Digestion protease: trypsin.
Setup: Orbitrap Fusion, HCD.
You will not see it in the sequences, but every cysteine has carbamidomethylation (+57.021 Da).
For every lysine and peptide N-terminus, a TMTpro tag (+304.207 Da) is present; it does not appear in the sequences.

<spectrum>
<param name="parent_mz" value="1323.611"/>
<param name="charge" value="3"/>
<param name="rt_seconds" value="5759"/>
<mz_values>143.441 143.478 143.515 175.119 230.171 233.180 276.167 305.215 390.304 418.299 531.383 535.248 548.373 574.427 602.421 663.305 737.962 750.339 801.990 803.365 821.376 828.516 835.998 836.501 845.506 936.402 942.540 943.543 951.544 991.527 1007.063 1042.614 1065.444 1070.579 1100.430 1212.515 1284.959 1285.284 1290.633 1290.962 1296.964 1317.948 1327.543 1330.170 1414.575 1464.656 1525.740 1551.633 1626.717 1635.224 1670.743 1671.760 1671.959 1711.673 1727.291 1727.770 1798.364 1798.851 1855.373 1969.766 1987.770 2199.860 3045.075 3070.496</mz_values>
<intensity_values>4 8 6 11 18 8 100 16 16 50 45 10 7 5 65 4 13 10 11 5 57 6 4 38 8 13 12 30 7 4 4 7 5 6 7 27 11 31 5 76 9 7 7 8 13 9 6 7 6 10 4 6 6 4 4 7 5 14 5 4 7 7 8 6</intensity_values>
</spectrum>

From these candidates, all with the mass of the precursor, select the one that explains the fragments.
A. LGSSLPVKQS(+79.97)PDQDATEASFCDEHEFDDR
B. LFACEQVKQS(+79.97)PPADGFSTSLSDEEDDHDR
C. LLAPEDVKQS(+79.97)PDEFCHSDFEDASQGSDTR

C. b and y ions matched: 2 for A, 2 for B and 25 for C.

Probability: 0.99
What each peak is: y1 at 175.119, y2 at 276.167, y5 at 535.248, y6 at 663.305, y7 at 750.339, y8 at 821.376, y9 at 936.402, y10 at 1065.444, y11 at 1212.515, y12 at 1327.543, y13 at 1414.575, y14 at 1551.633, y15 at 1711.673, y17 at 1987.770, y19 at 2199.860, y19(2+) at 1100.430, b1 at 418.299, b2 at 531.383, b3 at 602.421, b5 at 828.516, b6 at 943.543, b7 at 1042.614, b8(2+) at 737.962, b9(2+) at 801.990, b12(2+) at 991.527, y8-18 at 803.365, y17-18 at 1969.766, y23-98(2+) at 1464.656, y26-98(2+) at 1635.224, y27-98(2+) at 1670.743, y28-98(2+) at 1727.291, b10-98(2+) at 836.501, b12-98(2+) at 942.540, b13-98(2+) at 1007.063, b18-98(2+) at 1330.170, b21-98(2+) at 1525.740, a1 at 390.304, a3 at 574.427, precursor-98(3+) at 1290.962, precursor-17(3+) at 1317.948, whole tag at 305.215